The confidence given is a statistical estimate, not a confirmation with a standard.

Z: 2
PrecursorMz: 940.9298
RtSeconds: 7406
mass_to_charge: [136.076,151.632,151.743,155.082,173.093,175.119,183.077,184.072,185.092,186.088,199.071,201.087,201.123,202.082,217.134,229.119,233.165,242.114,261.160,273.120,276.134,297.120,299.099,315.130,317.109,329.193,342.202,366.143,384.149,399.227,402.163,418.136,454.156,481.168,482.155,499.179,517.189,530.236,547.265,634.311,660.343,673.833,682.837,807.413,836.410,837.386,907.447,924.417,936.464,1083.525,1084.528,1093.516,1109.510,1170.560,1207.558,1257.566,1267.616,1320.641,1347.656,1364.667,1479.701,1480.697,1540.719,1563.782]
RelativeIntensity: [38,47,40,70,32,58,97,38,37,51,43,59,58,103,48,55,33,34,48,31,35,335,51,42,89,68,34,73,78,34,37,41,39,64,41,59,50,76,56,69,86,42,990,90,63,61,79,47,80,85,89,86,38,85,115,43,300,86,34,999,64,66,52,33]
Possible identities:
1) EANSDPPSFEFLW[+31.9898]GPR | 90%
Modifications: dioxidation on W13
Elemental formula: C85H117N21O28
Calculated mass: 1879.8377 Da
Error: +3.9 ppm
Explained intensity: 77%
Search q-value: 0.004
From protein: Melanoma-associated antigen B4 (Mageb4, A2A9R3)
Interpreted peaks:
| m/z | ion |
|---|---|
| 1364.667 | y11 |
| 682.837 | y11^2 |
| 297.120 | b3-H2O |
| 1267.616 | y10 |
| 202.082 | internal NS |
| 183.077 | b2-H2O |
| 807.413 | y6 |
| 317.109 | internal NSD |
| 1084.528 | y8 isotope |
| 660.343 | y5 |
| 1083.525 | y8 |
| 1170.560 | y9 |
| 936.464 | y7 |
| 384.149 | b4-H2O |
| 530.236 | y4-NH3 |
| 155.082 | internal GP |
| 634.311 | y10^2 |
| 329.193 | y3 |
| 1480.697 | y12 isotope |
| 1479.701 | y12 |
| 201.087 | b2 |
| 499.179 | b5-H2O |
| 175.119 | y1 |
| 547.265 | y4 |
| 299.099 | internal NSD-H2O |
| 186.088 | internal AN |
| 517.189 | b5 |
| 261.160 | internal FL |
| 673.833 | y11-H2O^2 |
| 315.130 | b3 |
| 184.072 | internal NS-H2O |
| 185.092 | internal PS |
| 402.163 | b4 |
| 1347.656 | y11-NH3 |
| 233.165 | internal FL-CO |
| 173.093 | a2 |
| 273.120 | internal ANS |

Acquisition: The sample derives from Mus musculus. Proteins were digested with trypsin. The instrument in this experiment was Q Exactive Plus; ions were fragmented by HCD.